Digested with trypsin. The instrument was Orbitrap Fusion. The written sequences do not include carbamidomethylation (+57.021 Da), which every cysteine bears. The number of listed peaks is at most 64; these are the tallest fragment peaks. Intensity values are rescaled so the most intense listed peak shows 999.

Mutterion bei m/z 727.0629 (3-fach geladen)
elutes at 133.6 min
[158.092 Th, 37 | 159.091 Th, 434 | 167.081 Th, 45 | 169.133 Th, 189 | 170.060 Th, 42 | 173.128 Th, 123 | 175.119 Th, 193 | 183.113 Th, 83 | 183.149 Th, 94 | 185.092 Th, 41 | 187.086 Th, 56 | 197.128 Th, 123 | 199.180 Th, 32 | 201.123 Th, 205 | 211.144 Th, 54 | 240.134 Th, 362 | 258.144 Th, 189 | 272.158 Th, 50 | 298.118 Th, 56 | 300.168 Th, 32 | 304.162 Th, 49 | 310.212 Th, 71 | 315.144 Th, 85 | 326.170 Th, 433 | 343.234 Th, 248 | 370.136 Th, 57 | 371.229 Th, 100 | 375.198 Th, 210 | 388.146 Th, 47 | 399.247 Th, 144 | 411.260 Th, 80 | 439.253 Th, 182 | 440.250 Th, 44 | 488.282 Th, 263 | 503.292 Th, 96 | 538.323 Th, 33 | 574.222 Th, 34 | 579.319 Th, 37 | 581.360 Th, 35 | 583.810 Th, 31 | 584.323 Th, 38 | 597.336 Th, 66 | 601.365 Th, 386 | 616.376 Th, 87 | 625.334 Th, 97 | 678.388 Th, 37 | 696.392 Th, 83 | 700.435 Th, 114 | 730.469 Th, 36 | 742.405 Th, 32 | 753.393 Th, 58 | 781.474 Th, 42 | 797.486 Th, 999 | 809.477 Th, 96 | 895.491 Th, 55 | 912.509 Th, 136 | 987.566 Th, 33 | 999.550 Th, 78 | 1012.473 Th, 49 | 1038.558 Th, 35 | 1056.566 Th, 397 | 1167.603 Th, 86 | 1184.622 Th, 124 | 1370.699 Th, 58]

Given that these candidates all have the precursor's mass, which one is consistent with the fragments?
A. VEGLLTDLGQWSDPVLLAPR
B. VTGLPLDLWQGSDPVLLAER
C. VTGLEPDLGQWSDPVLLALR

VTGLPLDLWQGSDPVLLAER (B). The matched b and y ions number 1 for A, 20 for B and 4 for C.

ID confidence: 0.99
Annotation: 175.119: y1+, 304.162: y2+, 375.198: y3+, 488.282: y4+, 601.365: y5+, 700.435: y6+, 797.486: y7+, 399.247: y7++, 912.509: y8+, 999.550: y9+, 1056.566: y10+, 1184.622: y11+, 1370.699: y12+, 742.405: y13++, 201.123: b2+, 258.144: b3+, 371.229: b4+, 581.360: b6+, 696.392: b7+, 809.477: b8+, 158.092: y1-NH3+, 895.491: y8-NH3+, 1038.558: y10-H2O+, 1167.603: y11-NH3+, 583.810: y11-H2O++, 183.113: b2-H2O+, 240.134: b3-H2O+, 173.128: a2+, 343.234: a4+, 169.133: internal-PV-CO, 183.149: internal-LP-CO, 197.128: internal-PV, 211.144: internal-LP, 272.158: internal-TGL, 300.168: internal-LW, 310.212: internal-PVL, 315.144: internal-WQ, 326.170: internal-PLD, 388.146: internal-QGSD, 439.253: internal-LPLD, 625.334: internal-PLDLW, 753.393: internal-PLDLWQ, 159.091: imm W